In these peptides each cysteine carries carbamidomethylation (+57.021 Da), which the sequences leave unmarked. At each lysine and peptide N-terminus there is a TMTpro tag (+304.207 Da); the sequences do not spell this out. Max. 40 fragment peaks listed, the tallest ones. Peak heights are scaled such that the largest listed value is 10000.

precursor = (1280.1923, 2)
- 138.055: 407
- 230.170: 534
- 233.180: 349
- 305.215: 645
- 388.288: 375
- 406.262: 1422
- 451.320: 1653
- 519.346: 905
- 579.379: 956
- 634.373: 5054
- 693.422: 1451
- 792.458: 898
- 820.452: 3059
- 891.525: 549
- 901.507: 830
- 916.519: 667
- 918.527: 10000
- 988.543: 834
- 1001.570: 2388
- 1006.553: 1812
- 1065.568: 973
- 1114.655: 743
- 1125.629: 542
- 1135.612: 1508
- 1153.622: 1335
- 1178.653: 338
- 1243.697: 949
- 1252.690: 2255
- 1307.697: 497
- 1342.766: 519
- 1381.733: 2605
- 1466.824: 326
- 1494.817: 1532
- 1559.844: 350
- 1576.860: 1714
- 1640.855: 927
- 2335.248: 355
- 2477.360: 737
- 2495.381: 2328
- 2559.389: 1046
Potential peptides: {"TIDWVSFVEIM[Oxidation]PQNQK": "99%"}
Mods: oxidation on M11; Elemental formula: C104[13C]14H185N23[15N]4O33S; Explained intensity: 88%; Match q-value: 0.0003; Precursor neutral mass: 2558.370 Da
Fragment assignments:
305.215 → intact tag
406.262 → b1
451.320 → y1
519.346 → b2
579.379 → y2
634.373 → b3
693.422 → y3
792.458 → a4
820.452 → b4
901.507 → b5-H2O
918.527 → y5
988.543 → b6-H2O
1001.570 → y6-CH4SO
1006.553 → b6
1065.568 → y6
1114.655 → y7-CH4SO
1125.629 → a7
1135.612 → b7-H2O
1153.622 → b7
1178.653 → y7
1243.697 → y8-CH4SO
1252.690 → b8
1307.697 → y8
1342.766 → y9-CH4SO
1381.733 → b9
1466.824 → a10
1494.817 → b10
1576.860 → y11-CH4SO
1640.855 → y11
2559.389 → p

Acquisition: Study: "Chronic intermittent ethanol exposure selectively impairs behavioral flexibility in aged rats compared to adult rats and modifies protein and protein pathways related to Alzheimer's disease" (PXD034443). Sampled organism(s): Rattus norvegicus. Sample conditions: material: hippocampus; time: aged (70 weeks old at start); tmt mix: ethanol gavage and water gavage rats; fraction: 13. enzyme=trypsin. Spectrometer: Q Exactive HF.